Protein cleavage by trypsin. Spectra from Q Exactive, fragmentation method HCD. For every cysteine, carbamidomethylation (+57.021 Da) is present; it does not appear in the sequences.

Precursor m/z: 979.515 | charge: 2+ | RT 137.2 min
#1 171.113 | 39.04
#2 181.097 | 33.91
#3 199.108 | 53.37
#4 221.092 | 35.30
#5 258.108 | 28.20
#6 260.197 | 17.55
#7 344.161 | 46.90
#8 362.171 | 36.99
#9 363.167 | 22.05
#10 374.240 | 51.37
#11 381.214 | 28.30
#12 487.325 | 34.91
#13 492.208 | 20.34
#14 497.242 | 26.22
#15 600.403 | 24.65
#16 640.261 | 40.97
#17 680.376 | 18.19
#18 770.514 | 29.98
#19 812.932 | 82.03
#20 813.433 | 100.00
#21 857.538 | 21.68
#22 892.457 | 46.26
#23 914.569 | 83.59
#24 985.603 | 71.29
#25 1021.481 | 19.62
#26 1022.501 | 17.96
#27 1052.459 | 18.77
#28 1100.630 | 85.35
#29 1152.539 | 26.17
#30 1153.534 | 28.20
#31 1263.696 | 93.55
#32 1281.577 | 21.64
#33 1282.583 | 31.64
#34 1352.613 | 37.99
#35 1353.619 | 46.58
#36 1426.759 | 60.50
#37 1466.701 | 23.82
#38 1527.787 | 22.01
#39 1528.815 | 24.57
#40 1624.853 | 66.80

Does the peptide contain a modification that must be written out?
No, none to report.

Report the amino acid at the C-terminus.
K = lysine.

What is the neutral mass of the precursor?
1957.015 Da, found by subtracting 1.00728 from the m/z and multiplying the difference by 2.

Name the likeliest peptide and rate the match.
YGIPTYYDAGSGLLINLK [0.99]

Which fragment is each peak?
171.113 [int. GI] | 181.097 [int. PT-H2O] | 199.108 [int. PT] | 221.092 [b2] | 260.197 [y2] | 344.161 [int. PTY-H2O] | 362.171 [int. PTY] | 374.240 [y3] | 487.325 [y4] | 600.403 [y5] | 640.261 [int. PTYYD] | 770.514 [y7] | 812.932 [y15^2] | 813.433 [y15^2+i] | 857.538 [y8] | 914.569 [y9] | 985.603 [y10] | 1100.630 [y11] | 1263.696 [y12] | 1426.759 [y13] | 1624.853 [y15]
Looks chimeric with: YAQELAEMEPDWISFK (2+, m/z 978.95): 363.167 [b3] | 381.214 [y3] | 492.208 [b4] | 680.376 [y5] | 892.457 [y7] | 1152.539 [y9] | 1281.577 [y10] | 1352.613 [y11]